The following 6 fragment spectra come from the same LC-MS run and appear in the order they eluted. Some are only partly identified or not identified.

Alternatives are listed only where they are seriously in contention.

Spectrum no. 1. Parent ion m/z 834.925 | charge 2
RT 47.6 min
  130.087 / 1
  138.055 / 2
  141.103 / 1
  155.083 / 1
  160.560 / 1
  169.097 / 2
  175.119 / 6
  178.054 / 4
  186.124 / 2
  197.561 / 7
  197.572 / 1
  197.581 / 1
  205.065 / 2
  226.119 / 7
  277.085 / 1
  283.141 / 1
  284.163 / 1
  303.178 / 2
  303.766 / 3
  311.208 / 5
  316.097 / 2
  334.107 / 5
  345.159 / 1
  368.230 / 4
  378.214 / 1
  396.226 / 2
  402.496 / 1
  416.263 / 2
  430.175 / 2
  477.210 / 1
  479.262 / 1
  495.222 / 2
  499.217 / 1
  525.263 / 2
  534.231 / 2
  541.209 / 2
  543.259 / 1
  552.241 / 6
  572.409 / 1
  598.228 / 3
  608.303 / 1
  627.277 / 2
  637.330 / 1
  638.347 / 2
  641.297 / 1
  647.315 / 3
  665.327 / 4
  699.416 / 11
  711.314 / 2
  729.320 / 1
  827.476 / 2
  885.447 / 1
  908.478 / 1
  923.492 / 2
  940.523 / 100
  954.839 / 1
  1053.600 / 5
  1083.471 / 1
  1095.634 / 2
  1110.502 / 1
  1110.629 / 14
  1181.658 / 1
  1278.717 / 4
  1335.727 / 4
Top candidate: GEM[Oxidation]GPAGIP[Oxidation]GAP[Oxidation]GLIGAR
Match confidence: 0.90
Alternative assignments: nothing close
Calculated monoisotopic mass: 1667.8301 Da | Source protein: Collagen type III alpha 1 chain (COL3A1, A0A9L0T3T3) | Protein's organism: Equus caballus | Measured neutral mass: 1667.835 Da | Stretches of unproven order: G1-M3, G10-A11, G13-L14, G16-A17
Fragment annotation: 141.103: int PA-CO | 155.083: int GP | 169.097: int PA | 175.119: y_1 | 205.065: int M[Oxidation]G | 226.119: int GPA | 277.085: int EM[Oxidation] | 283.141: int GPAG | 284.163: int GIP[Oxidation] | 303.178: y_3 | 316.097: b_3-H2O | 334.107: b_3 | 416.263: y_4 | 495.222: b_6-CH4SO | 541.209: b_6-H2O | 552.241: b_7-CH4SO | 598.228: b_7-H2O | 665.327: b_8-CH4SO | 699.416: y_7 | 711.314: b_8-H2O | 729.320: b_8 | 827.476: y_9 | 923.492: y_10-NH3 | 940.523: y_10 | 1053.600: y_11 | 1083.471: b_12 | 1110.629: y_12 | 1181.658: y_13 | 1278.717: y_14

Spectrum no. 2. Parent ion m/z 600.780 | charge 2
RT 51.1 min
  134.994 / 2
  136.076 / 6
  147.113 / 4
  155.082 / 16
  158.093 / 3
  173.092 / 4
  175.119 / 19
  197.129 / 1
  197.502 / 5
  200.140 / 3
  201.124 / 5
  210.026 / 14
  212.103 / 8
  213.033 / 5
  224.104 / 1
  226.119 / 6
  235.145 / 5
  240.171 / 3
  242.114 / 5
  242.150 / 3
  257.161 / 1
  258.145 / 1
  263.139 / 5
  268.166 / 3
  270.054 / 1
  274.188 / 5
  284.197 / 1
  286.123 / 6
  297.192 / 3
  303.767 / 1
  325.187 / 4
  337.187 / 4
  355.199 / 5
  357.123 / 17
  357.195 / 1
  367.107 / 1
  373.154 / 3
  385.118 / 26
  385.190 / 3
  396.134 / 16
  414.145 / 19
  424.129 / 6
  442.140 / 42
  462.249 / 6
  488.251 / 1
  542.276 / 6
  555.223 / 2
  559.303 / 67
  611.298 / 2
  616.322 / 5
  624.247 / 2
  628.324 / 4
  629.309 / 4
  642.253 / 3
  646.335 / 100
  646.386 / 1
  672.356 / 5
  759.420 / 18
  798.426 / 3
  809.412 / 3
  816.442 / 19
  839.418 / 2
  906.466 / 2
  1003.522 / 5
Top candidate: C[Pyro-carbamidomethyl]SGPGLSPGMVR
Match confidence: 0.75
Alternative assignments: nothing close
Measured neutral mass: 1199.545 Da
Fragment annotation: 155.082: int GP | 158.093: y_1-NH3 | 175.119: y_1 | 201.124: int LS | 212.103: int GPG | 213.033: b_2-H2O | 224.104: int SGP-H2O | 242.114: int SGP | 257.161: y_2-NH3 | 258.145: int GLS | 268.166: int PGL | 270.054: b_3-H2O | 274.188: y_2 | 286.123: int PGM | 325.187: int GPGL | 355.199: int PGLS | 357.123: a_4 | 367.107: b_4-H2O | 373.154: int SPGM | 385.118: b_4 | 385.190: int PGMV | 414.145: a_5 | 424.129: b_5-H2O | 442.140: b_5 | 462.249: y_4 | 542.276: y_5-NH3 | 555.223: b_6 | 559.303: y_5 | 624.247: b_7-H2O | 628.324: y_6-H2O | 629.309: y_6-NH3 | 642.253: b_7 | 646.335: y_6 | 759.420: y_7 | 798.426: y_8-H2O | 816.442: y_8

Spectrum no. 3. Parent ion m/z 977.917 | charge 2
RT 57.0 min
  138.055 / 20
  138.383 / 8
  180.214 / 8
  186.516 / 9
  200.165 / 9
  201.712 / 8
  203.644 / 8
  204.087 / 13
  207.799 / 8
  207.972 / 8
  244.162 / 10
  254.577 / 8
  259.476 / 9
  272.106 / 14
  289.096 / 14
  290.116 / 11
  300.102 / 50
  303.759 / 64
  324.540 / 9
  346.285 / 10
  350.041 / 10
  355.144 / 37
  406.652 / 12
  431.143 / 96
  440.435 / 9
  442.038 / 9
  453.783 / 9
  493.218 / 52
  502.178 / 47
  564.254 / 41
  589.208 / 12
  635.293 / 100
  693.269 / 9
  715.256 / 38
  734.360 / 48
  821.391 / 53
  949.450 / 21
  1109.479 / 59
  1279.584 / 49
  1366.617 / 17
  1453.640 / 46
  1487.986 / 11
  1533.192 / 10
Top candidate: C[Pyro-carbamidomethyl]GVMASSGLC[Carbamidomethyl]QSVAASC[Carbamidomethyl]AR
Match confidence: 0.70
Alternative assignments: nothing close
Measured neutral mass: 1953.819 Da
Fragment annotation: 272.106: a_3 | 289.096: int C[Carbamidomethyl]Q | 290.116: int MAS | 300.102: b_3 | 431.143: b_4 | 493.218: y_4 | 502.178: b_5 | 564.254: y_5 | 589.208: b_6 | 635.293: y_6 | 715.256: b_8-H2O | 734.360: y_7 | 821.391: y_8 | 949.450: y_9 | 1109.479: y_10 | 1279.584: y_12 | 1366.617: y_13 | 1453.640: y_14

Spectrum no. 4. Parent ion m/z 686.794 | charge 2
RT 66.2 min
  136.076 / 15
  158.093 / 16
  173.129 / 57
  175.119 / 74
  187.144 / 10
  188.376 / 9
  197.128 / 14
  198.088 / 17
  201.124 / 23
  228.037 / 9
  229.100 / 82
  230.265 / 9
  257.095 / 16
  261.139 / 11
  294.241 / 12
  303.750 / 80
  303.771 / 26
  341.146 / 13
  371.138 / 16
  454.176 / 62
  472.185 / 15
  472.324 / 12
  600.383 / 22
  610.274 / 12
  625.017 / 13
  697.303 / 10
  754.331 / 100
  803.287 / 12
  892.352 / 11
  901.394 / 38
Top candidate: C[Pyro-carbamidomethyl]INTFGSFQC[Carbamidomethyl]R
Match confidence: 0.75
Alternative assignments: nothing close
Measured neutral mass: 1371.573 Da
Fragment annotation: 158.093: y_1-NH3 | 175.119: y_1 | 229.100: a_2 | 257.095: b_2 | 371.138: b_3 | 454.176: b_4-H2O | 472.185: b_4 | 610.274: y_4 | 697.303: y_5 | 754.331: y_6 | 892.352: b_8-H2O | 901.394: y_7

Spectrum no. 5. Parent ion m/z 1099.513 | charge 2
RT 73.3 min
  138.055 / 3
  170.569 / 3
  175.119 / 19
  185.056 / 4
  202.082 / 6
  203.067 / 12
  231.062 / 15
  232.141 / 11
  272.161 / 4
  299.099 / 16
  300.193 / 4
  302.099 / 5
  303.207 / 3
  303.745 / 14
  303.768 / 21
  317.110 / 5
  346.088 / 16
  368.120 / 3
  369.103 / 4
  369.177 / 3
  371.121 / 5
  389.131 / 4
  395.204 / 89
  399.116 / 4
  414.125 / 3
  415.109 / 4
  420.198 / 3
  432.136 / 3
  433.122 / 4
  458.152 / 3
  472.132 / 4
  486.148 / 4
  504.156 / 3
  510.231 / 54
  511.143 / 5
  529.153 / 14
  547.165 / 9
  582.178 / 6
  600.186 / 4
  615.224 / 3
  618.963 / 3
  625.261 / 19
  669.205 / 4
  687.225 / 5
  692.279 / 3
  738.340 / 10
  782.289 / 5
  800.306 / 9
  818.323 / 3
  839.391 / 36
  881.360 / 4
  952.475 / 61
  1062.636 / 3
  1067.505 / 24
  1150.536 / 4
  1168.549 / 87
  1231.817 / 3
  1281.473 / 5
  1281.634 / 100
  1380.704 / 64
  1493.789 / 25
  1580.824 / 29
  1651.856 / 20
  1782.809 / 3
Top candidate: GGSDN[Deamidated]DASLVITDLTLDDYGR
Match confidence: 0.99
Alternative assignments: nothing close
Calculated monoisotopic mass: 2197.0023 Da | Source protein: Hyaluronan and proteoglycan link protein 1 (HAPLN1, Q28381) | Protein's organism: Equus caballus | Measured neutral mass: 2197.011 Da | Stretches of unproven order: G1-S3
Fragment annotation: 175.119: y_1 | 185.056: int SD-H2O | 202.082: b_3 | 203.067: int SD | 231.062: int DN[Deamidated] | 232.141: y_2 | 272.161: int ASL | 299.099: b_4-H2O | 300.193: int SLV | 302.099: int N[Deamidated]DA | 317.110: b_4 | 346.088: int DN[Deamidated]D | 389.131: int N[Deamidated]DAS | 395.204: y_3 | 414.125: b_5-H2O | 415.109: b_5-NH3 | 432.136: b_5 | 433.122: int SDN[Deamidated]D | 510.231: y_4 | 529.153: b_6-H2O | 547.165: b_6 | 600.186: b_7-H2O | 625.261: y_5 | 687.225: b_8-H2O | 738.340: y_6 | 800.306: b_9-H2O | 818.323: b_9 | 839.391: y_7 | 952.475: y_8 | 1067.505: y_9 | 1150.536: y_10-H2O | 1168.549: y_10 | 1281.634: y_11 | 1380.704: y_12 | 1493.789: y_13 | 1580.824: y_14 | 1651.856: y_15

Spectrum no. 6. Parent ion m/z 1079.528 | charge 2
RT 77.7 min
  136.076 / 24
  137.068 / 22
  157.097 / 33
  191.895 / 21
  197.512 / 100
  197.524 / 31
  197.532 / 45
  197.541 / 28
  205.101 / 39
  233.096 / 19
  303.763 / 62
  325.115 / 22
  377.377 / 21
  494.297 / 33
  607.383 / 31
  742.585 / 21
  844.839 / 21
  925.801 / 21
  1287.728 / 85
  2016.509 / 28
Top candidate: TMADSSYN[Deamidated]PEVQNILSFLK
Match confidence: 0.40
Alternative assignments: TMADSSYNPEVQNILSFLK isolated at M+1 (0.20)
The extra dalton could be deamidation or an isotope peak.
Measured neutral mass: 2157.041 Da
Fragment annotation (top candidate): 136.076: immonium Y | 205.101: a_2 | 233.096: b_2 | 494.297: y_4 | 607.383: y_5 | 1287.728: y_11

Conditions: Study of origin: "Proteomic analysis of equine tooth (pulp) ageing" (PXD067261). Organism of origin: Equus caballus. Label-free proteomics of horse cheek tooth dental pulp to characterise protein changes with ageing and dental disease. Teeth came from mature adult, old healthy and diseased (apical infection) horses, with old healthy teeth as age-matched controls for disease. Experimental condition: material: dental pulp of cheek tooth; extract: guanidine hydrochloride extract. Proteolysis was carried out with trypsin. Instrument | Q Exactive HF.